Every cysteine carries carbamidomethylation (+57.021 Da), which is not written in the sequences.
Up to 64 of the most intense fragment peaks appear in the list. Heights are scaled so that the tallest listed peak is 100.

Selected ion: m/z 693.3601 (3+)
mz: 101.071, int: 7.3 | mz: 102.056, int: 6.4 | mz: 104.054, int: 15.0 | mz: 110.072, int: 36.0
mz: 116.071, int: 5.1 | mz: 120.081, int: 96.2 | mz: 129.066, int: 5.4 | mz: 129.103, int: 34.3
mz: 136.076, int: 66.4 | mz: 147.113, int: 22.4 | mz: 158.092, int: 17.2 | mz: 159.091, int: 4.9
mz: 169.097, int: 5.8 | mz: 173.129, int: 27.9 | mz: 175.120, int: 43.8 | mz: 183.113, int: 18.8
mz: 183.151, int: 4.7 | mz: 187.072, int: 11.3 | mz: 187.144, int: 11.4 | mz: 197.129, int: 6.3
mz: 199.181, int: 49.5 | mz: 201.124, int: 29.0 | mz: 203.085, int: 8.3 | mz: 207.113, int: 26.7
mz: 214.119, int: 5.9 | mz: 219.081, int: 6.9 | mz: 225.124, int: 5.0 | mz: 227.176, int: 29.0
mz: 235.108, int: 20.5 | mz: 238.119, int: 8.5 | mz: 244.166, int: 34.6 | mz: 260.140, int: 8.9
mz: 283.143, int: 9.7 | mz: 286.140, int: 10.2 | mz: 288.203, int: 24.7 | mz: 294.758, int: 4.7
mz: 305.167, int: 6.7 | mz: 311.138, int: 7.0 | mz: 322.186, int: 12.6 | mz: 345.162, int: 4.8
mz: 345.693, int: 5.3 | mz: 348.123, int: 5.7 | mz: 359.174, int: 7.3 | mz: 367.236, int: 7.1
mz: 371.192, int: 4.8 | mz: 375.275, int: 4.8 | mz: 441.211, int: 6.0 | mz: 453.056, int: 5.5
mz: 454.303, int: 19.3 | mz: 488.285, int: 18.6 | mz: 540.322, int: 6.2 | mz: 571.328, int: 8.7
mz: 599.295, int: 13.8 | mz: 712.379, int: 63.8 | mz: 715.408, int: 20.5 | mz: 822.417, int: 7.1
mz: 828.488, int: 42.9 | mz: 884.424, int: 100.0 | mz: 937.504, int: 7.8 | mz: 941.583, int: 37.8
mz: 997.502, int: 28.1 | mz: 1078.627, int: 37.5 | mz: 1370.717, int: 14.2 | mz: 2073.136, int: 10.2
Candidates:
1. ISSFSGEYEHLLNLAEIR | 99%
Precursor mass error: +5.0 ppm
Cleavages seen: 10 of 17
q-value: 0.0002
Protein match: Ribosome maturation factor RimM (rimM, A0A0B7GVM9)
Protein positions: 21-38
Precursor neutral mass: 2077.058 Da
Residues the ladder does not order: I1-S2, S3-F4, S5-E7, Y8-E9, N13-L14, A15-E16
What each peak is: y1 = 175.12, y2 = 288.20, y4 = 488.29, y6 = 715.41, y7 = 828.49, y8 = 941.58, y9 = 1078.63, y11 = 1370.72, y14++ = 822.42, b2 = 201.12, y1-NH3 = 158.09, b2-H2O = 183.11, a2 = 173.13, int(GE) = 187.07, int(SF-CO) = 207.11, int(SF) = 235.11, int(LLNL) = 454.30, imm. E = 102.06, imm. H = 110.07, imm. F = 120.08, imm. Y = 136.08
Probable second peptide in the scan: ILVNMPASQGAIGDIYNFR/3 at m/z 693.70, with b2 = 227.18, y2 = 322.19, b5 = 571.33, y4 = 599.30, y5 = 712.38, y7 = 884.42, y8 = 997.50

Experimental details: The digestion used trypsin. Acquisition was done on Q Exactive.